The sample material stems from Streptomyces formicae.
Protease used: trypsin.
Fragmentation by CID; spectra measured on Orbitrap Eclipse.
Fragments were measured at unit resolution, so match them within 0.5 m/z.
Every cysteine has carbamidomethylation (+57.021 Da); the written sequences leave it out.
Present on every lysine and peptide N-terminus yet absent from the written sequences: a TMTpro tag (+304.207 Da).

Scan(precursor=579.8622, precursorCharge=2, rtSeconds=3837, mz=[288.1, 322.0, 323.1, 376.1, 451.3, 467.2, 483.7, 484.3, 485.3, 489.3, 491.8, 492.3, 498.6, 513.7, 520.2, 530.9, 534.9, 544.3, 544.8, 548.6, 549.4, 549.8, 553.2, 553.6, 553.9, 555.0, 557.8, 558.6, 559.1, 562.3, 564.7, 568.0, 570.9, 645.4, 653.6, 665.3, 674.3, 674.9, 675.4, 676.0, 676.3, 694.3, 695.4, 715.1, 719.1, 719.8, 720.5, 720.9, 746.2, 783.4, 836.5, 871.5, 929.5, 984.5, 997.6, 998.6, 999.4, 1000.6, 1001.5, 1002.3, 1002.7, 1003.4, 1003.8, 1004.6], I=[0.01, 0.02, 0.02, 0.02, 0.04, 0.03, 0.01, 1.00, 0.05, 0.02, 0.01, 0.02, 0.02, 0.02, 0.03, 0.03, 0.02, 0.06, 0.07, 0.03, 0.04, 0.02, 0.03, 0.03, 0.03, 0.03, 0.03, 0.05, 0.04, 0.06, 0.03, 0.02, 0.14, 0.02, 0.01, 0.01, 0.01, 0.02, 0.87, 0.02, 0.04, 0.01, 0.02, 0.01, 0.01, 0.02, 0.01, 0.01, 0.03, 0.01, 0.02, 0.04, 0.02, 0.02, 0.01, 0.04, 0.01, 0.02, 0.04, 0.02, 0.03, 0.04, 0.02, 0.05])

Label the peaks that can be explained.
y4 = 484.3; b4 = 675.4; precursor-H2O++ = 570.9; y4 iso1 = 485.3; b6 = 871.5; y4-NH3 = 467.2; b7 = 984.5

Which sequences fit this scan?
ALADPVLR - 0.95

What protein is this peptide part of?
Hemoglobin-like protein HbO (KY5_4286, A0A291QCU8), residues 33 to 40.